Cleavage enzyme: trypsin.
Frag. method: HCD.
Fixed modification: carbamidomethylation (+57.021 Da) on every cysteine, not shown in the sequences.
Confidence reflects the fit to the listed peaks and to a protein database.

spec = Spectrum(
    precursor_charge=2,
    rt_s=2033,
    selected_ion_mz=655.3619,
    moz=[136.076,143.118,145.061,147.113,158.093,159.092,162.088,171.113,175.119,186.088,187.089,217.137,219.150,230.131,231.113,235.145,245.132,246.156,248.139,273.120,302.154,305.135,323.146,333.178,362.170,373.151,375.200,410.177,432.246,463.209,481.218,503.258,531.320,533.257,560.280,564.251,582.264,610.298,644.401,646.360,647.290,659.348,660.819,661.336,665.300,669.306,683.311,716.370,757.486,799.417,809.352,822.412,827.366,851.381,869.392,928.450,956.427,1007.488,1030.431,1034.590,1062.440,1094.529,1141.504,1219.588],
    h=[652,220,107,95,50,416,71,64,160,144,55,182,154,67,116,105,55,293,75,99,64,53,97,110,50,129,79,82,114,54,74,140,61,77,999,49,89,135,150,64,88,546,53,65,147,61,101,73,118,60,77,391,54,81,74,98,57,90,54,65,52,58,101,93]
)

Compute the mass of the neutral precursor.
1308.709 Da; that is (m/z − 1.00728) times 2.

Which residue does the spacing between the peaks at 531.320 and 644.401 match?
gap=113.081; residue=leucine or isoleucine (L/I); residue mass=113.084

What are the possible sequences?
QFNYILVVGEK (0.99)

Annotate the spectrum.
  136.076 imm(Y)
  147.113 y1
  248.139 a2
  333.178 y3
  373.151 b3-NH3
  432.246 y4
  531.320 y5
  644.401 y6
  646.360 precursor-H2O++
  757.486 y7
  1034.590 y9
Probably co-isolated: NAHSATTWSGQYVGGAEAR (3+, m/z 654.98): y1 175.119, b2 186.088, y2 246.156, b3 323.146, y3 375.200, b4 410.177, b5 481.218, y5 503.258, y6 560.280, b6 582.264, y7 659.348, b7 683.311, y8 822.412, b8 869.392, b9 956.427, y11 1094.529, b11 1141.504